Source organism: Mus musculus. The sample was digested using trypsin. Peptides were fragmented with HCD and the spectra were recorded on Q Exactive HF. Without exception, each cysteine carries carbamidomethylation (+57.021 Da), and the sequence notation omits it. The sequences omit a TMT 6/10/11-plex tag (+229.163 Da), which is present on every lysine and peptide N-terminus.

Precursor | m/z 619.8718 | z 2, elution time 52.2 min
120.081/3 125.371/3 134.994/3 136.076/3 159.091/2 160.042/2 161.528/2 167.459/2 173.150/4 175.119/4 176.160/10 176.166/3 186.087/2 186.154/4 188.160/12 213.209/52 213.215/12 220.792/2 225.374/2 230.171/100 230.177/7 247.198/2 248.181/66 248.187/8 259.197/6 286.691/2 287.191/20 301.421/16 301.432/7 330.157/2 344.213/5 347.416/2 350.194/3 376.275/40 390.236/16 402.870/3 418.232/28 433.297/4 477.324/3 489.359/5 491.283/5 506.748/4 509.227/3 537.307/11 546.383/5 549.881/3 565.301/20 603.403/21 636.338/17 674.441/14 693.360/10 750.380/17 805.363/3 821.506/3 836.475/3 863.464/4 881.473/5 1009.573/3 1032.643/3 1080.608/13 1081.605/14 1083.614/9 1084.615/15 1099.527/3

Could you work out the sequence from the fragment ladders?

From precursor m/z 619.8718 and charge 2+, the neutral mass comes to 1237.729 Da.

y-ion ladder, read starting at the C-terminus, from H2O plus a proton (19.018):
y1 376.275: +357.257 = K(+229.16)
y2 489.359: +113.084 = L/I
y3 546.383: +57.024 = G
y4 603.403: +57.020 = G
y5 674.441: +71.038 = A
y6 821.506: +147.065 = F
Subtract the last y ion from the whole peptide (MH+): 417.23 = a mass that would fit G + M, or S + T, after taking off the terminal +229.16

The b series goes from the N-terminus, and its starting value is a proton (1.007):
b1 287.191: +286.184 = G with the terminal +229.16
b2 418.232: +131.041 = M
b3 565.301: +147.069 = F
b4 636.338: +71.037 = A
b5 693.360: +57.022 = G
b6 750.380: +57.020 = G
b7 863.464: +113.084 = L/I
From: last b ion; to: whole peptide (MH+ - H2O); difference: 357.26 = K(+229.16)

The matching sequence is GMFAGGLK, which has a calculated mass of 1237.726 Da. The mass differences alone cannot distinguish L from I.

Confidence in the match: near certain, 99%
Peak annotations: imm F = 120.081 | AGG internal = 186.087 | intact tag = 230.171 | a1 = 259.197 | b1 = 287.191 | y1 = 376.275 | a2 = 390.236 | b2 = 418.232 | y2 = 489.359 | a3 = 537.307 | y3 = 546.383 | b3 = 565.301 | y4 = 603.403 | b4 = 636.338 | y5 = 674.441 | b5 = 693.360 | b6 = 750.380 | y6 = 821.506 | b7 = 863.464